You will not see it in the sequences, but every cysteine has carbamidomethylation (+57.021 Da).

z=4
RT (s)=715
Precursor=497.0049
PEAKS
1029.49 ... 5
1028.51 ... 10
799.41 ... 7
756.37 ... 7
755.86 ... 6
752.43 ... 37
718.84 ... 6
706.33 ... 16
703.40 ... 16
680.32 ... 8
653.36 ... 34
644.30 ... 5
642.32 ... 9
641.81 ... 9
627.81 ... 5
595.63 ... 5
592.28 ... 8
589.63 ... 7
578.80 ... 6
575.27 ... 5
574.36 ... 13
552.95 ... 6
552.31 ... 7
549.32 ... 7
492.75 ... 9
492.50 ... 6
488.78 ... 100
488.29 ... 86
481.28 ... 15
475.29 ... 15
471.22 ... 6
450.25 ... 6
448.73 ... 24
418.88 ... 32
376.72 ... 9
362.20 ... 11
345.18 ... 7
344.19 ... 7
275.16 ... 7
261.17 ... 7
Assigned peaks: 275.16 -> b5^2, 344.19 -> y3-H2O, 345.18 -> y3-NH3, 362.20 -> y3, 450.25 -> b4, 471.22 -> b12^3, 475.29 -> y4, 492.50 -> precursor-H2O^4, 492.75 -> precursor-NH3^4, 549.32 -> b5, 574.36 -> y5, 592.28 -> b10^2, 641.81 -> b11^2, 703.40 -> y6, 706.33 -> b12^2, 718.84 -> y12^2, 755.86 -> b13^2, 756.37 -> b13^2 13C
Proposed peptides:
1. HRGVVCEKCGVEVIQSK | fairly confident, 90%
Modifications: only the fixed ones
Calculated mass: 1983.9983 Da
Precursor mass error: -3.9 ppm
Matched intensity: 27%
Backbone bonds with an ion: 7 of 16
Source protein: DNA-directed RNA polymerase subunit beta' (rpoC, Q1D7U2)
Order not shown by the fragments: H1-V4, C6-G10, Q15-K17

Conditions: Origin (species): Myxococcus xanthus DK 1622. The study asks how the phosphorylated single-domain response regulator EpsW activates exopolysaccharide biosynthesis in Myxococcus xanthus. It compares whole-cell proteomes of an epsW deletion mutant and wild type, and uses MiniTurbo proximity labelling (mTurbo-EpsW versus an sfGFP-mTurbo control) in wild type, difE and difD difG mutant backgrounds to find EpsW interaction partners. The sample: strain: DK1622 background; material: cells. Protein digestion was performed with trypsin. Spectra from Orbitrap Exploris 480, fragmentation method HCD.